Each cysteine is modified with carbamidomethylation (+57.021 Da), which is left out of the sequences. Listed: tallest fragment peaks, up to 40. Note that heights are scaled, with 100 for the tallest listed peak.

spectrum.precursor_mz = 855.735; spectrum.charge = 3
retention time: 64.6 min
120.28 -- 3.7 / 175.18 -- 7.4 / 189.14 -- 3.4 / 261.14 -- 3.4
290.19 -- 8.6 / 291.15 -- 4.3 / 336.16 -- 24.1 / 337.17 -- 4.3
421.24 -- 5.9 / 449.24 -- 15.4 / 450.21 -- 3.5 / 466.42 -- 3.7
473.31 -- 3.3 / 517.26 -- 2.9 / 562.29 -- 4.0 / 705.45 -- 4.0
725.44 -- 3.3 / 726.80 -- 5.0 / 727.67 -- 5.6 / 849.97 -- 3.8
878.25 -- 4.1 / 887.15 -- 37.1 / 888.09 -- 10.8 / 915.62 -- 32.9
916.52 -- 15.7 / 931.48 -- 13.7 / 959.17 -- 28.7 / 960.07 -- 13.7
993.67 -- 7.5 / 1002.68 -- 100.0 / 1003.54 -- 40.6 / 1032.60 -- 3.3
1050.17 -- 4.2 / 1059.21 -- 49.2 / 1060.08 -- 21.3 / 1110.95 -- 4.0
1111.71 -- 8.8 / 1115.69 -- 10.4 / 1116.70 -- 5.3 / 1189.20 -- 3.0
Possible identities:
- GMFLISSGPPEMYEVHAASRDDR, probability 99%
Mods: none; Calculated monoisotopic mass: 2564.1788 Da; From protein: Rho guanine nucleotide exchange factor 2 (Arhgef2, Q60875); Protein positions: 538-560; Protein's organism: Mus musculus; Neutral mass: 2564.183 Da
Assigned peaks: y1 175.18; y2 290.19; y12²⁺ 725.44; y15²⁺ 887.15; y16²⁺ 915.62; y17²⁺ 959.17; y18²⁺ 1002.68; y19²⁺ 1059.21; y20²⁺ 1115.69; y21²⁺ 1189.20; b2 189.14; b3 336.16; b4 449.24; b5 562.29; y18-H2O²⁺ 993.67; y19-H2O²⁺ 1050.17; a4 421.24; precursor-H2O³⁺ 849.97; b4 13C 450.21

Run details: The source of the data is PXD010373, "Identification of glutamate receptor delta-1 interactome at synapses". The sample is from Mus musculus. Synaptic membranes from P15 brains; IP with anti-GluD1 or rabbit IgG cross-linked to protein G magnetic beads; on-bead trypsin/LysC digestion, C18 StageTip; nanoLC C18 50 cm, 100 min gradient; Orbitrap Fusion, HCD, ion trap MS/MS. Sample details: strain: Swiss; material: brain synaptic membrane fraction; time: postnatal day 15; extract: immunoprecipitation, on-bead tryptic digest. The digestion used trypsin. Precursors were fragmented using HCD; instrument: Orbitrap Fusion Lumos. Expect fragment mass errors of up to 0.5 m/z.